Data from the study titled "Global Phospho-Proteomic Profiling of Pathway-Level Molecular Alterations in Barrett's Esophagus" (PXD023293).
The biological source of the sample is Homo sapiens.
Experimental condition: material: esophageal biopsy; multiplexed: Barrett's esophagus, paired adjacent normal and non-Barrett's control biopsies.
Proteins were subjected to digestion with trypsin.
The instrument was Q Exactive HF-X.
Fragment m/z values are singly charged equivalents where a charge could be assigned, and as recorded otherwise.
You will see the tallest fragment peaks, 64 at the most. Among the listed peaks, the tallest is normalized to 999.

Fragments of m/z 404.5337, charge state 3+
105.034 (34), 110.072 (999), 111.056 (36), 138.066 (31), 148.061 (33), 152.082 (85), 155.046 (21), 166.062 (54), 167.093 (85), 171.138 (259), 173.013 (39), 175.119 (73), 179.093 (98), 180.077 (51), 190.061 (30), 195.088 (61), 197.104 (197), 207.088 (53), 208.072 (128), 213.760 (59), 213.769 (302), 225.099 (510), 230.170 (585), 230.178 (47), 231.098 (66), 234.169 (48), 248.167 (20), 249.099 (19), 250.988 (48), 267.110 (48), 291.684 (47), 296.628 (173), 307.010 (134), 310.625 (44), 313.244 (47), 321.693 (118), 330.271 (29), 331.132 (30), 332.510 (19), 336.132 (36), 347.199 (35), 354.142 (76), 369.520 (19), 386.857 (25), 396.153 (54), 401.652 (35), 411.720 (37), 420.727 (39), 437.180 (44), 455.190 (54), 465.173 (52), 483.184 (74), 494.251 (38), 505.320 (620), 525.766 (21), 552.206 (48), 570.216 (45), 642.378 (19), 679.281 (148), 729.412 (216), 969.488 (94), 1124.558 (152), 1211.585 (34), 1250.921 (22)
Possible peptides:
1. SHEESHK[TMT6plex]E, 0.99
Mods: a TMT 6/10/11-plex tag on K7
Precursor error: +0.9 ppm
Intensity explained: 62%
Backbone bonds with an ion: 7 of 7
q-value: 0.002
Precursor neutral mass: 1210.579 Da
Fragment annotation: 148.061 = y1, 505.320 = y2, 642.378 = y3, 321.693 = y3²⁺, 729.412 = y4, 494.251 = y6²⁺, 1124.558 = y7, 225.099 = b2, 354.142 = b3, 483.184 = b4, 570.216 = b5, 420.727 = y5-H2O²⁺, 969.488 = y6-H2O, 207.088 = b2-H2O, 336.132 = b3-H2O, 465.173 = b4-H2O, 552.206 = b5-H2O, 197.104 = a2, 455.190 = a4, 1211.585 = precursor, 249.099 = internal HE-H2O, 267.110 = internal HE, 396.153 = internal HEE, 110.072 = imm H, 230.170 = intact tag